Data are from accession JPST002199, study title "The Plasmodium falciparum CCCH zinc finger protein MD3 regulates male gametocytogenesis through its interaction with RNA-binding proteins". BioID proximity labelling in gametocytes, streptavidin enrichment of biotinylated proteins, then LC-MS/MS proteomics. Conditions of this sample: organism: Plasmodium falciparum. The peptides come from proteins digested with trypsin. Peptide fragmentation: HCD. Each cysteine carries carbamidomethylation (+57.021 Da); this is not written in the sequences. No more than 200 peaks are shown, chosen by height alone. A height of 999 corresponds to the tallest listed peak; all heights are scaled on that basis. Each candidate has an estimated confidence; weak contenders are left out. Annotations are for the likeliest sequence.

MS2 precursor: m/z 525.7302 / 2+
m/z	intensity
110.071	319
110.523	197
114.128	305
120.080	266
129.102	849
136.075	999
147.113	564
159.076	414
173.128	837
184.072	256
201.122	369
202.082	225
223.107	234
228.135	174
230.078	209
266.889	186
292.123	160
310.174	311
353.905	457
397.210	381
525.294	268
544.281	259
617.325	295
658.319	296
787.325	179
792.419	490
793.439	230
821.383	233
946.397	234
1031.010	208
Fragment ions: 147.113 is y1+ +K, 310.174 is y2+ +Y, 397.210 is y3+ +S, 544.281 is y4+ +F, 658.319 is y5+ +N, 821.383 is y6+ +Y, 230.078 is b2+ +ND, 129.102 is y1-H2O+, 202.082 is a2+, 120.080 is imm F, 136.075 is imm Y
Plausible peptides:
1) NDYNFSYK: 0.99
Theoretical neutral mass: 1049.4454 Da
Precursor error: +0.4 ppm
Cleavages seen: 6 of 7
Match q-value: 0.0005
Order not fixed by the main ion series: N1-D2